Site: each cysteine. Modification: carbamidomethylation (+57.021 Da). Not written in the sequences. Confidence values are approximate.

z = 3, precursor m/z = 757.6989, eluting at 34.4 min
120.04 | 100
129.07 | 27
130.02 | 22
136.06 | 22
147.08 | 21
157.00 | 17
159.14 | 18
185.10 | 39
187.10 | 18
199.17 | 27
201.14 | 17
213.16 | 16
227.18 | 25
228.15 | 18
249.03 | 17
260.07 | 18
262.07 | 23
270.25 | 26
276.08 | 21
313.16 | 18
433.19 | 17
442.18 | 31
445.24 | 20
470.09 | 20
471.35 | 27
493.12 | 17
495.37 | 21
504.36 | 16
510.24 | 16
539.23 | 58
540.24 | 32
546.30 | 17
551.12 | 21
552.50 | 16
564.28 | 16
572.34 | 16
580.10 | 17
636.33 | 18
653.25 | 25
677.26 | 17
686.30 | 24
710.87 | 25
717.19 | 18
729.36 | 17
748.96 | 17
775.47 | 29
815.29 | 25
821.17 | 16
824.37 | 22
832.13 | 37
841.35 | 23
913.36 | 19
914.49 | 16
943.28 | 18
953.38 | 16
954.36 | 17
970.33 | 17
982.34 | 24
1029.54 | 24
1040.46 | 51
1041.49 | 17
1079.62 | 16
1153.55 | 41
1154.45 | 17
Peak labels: 120.04 is imm. F, 1040.46 is b18-18^2 or b18-17^2, 185.10 is b2, 832.13 is y14^2, 775.47 is y13^2, 710.87 is y12^2, 653.25 is y11^2, 136.06 is imm. Y, 913.36 is y15^2, 717.19 is y6, 580.10 is y5, 970.33 is y16^2, 1079.62 is b9 or y18^2
Peptide: LAFNYLEDLAQEFHANYGR
Estimated confidence: 95%
Competing matches: none
Formula: C104H147N27O31; Theoretical neutral mass: 2270.0756 Da; Share of listed intensity explained: 28%; Cleavages seen: 9 of 18; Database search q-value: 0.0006; Observed mass: 2270.075 Da; Order not fixed by the main ion series: L1-A2, L9-F13, A15-R19

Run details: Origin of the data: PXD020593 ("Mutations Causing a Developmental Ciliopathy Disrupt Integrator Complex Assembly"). Species in the dataset: Drosophila melanogaster and Homo sapiens. Digestion enzyme: trypsin. The instrument in this experiment was Orbitrap Fusion. MS2 resolution: low (0.5 m/z tolerance).